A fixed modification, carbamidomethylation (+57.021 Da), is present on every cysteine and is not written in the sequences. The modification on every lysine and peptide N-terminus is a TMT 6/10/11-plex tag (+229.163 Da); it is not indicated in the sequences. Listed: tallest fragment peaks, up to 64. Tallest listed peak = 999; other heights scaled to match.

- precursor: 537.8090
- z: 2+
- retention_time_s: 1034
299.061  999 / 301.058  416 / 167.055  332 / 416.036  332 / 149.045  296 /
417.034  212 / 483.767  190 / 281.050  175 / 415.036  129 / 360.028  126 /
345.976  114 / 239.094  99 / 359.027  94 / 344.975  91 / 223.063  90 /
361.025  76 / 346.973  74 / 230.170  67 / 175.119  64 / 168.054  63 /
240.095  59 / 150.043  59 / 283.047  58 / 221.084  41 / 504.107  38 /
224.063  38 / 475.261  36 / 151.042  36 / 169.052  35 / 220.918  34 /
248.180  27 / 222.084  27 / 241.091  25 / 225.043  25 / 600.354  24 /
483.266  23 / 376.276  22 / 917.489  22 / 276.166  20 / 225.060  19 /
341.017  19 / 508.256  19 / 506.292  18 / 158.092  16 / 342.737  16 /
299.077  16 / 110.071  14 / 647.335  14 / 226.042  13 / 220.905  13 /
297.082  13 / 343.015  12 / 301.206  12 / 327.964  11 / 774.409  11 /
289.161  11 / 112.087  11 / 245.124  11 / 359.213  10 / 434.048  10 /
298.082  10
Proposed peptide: ALADAAASR
Conf.: good
Modified residues: only the fixed ones
Theoretical neutral mass: 1073.6032 Da
Precursor mass error: +0.2 ppm
Explained intensity: 5%
Backbone bonds with an ion: 3 of 8
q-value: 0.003
Neutral mass: 1073.603 Da
Assignments: 230.170 = tag ion, 175.119 = y1, 475.261 = y5, 600.354 = b4, 158.092 = y1-NH3, 301.206 = b1, 774.409 = y8, 112.087 = R-NH3 immonium, 245.124 = y2-NH3

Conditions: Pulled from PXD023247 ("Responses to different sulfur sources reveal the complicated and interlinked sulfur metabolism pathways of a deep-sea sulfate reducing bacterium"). The sample was obtained from Oceanidesulfovibrio marinus. Experimental condition: run type: fraction series; strain: CS1; material: cells. Proteins were digested with trypsin. Precursors were fragmented using HCD; instrument: Q Exactive Plus.